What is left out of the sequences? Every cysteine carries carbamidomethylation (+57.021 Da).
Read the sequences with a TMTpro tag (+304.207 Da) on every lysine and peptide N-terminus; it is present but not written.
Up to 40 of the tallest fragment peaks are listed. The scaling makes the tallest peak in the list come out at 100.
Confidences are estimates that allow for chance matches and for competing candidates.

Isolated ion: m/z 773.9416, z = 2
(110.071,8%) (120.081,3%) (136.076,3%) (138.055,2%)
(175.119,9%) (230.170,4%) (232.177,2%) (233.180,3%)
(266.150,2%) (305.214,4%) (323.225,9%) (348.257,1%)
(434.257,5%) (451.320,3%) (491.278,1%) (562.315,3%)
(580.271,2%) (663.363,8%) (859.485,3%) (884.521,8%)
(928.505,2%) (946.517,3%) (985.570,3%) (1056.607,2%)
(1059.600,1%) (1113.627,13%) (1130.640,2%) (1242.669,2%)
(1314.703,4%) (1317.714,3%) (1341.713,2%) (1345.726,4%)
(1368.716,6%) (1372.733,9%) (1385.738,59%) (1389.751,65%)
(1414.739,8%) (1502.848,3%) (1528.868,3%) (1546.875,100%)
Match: EGATPVSLALER
Match confidence: 99%
Chemical formula: C61[13C]7H116N16[15N]2O22
Error: -0.0 ppm
Backbone bonds with an ion: 9 of 11
Source protein: A-kinase anchor protein 13 (Akap13, F1M3G7)
Residues: 199-210
Stretches of unproven order: P5-V6, L10-E11
Fragment assignments:
ion	m/z
precursor	1546.875
y11	1113.627
y1	175.119
y8	884.521
b4	663.363
b1	434.257
tag ion	305.214
b7	946.517
b3	562.315
b6	859.485
y9	985.570
b7-H2O	928.505
b9	1130.640
y10	1056.607
b2	491.278
b8	1059.600

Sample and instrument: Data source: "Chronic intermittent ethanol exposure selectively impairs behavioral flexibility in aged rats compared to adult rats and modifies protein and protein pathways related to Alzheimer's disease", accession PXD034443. The sample was obtained from Rattus norvegicus. Recorded for this sample: material: hippocampus; time: aged (70 weeks old at start); tmt mix: ethanol gavage and water gavage rats; fraction: 20. Digestion enzyme: trypsin. The experiment used Q Exactive HF as its mass spectrometer.